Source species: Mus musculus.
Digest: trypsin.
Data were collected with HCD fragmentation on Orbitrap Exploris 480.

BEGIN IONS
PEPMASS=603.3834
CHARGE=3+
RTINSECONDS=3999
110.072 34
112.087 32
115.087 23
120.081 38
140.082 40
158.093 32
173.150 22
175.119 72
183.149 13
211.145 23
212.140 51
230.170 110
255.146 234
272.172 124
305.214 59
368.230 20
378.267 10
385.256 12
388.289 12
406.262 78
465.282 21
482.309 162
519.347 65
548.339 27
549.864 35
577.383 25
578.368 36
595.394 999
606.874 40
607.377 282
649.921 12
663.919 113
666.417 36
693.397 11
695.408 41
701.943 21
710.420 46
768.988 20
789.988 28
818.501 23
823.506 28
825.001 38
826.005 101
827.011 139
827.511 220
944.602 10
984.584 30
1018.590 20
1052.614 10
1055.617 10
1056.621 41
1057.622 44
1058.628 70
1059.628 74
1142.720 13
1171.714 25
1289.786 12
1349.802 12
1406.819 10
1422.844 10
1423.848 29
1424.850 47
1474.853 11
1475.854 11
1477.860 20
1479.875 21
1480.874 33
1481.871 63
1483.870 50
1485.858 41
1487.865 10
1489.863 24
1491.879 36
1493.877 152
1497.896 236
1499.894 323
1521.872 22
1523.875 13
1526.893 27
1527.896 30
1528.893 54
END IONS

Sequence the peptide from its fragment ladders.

Precursor m/z 603.3834 at 3+ works out to 1807.128 Da neutral mass.

y ladder as read from the C-terminus, with water plus a proton (19.018) as the base:
y1 175.119: +156.101 = R
y2 272.172: +97.053 = P
y3 385.256: +113.084 = L/I
y4 482.309: +97.053 = P
y5 595.394: +113.085 = L/I
y6 710.420: +115.026 = D
y7 1142.720: +432.300 = K(+304.21)
y8 1289.786: +147.066 = F
Whole peptide (MH+) minus the last y ion: 518.35 = a mass that would fit L/I + T, after taking off the terminal +304.21

b series (read from the N-terminus; start 1.007, a proton):
b1 406.262: +405.255 = T with the terminal +304.21
b2 519.347: +113.085 = L/I
b3 666.417: +147.070 = F

Spectrum assigned to [+304.2071]-TIFK[+304.2071]DLPLPR (calc. 1807.122 Da). The masses do not tell L from I, so that choice is not read from the ladders.

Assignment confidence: 99%
Labelled peaks: 112.087 (Imm-R-17); 120.081 (Imm-F); 158.093 (y1-17); 175.119 (y1); 183.149 (int(LP-28)); 211.145 (int(LP)); 255.146 (y2-17); 272.172 (y2); 305.214 (whole tag); 368.230 (y3-17); 378.267 (a1); 385.256 (y3); 406.262 (b1); 465.282 (y4-17); 482.309 (y4); 519.347 (b2); 548.339 (int(K[+304.2071]D)); 549.864 (b4^2); 578.368 (y5-17); 595.394 (y5); 607.377 (b5^2); 663.919 (b6^2); 666.417 (b3); 693.397 (y6-17); 695.408 (int(FK[+304.2071]D)); 701.943 (y9^2); 710.420 (y6); 768.988 (b8^2); 1142.720 (y7); 1289.786 (y8)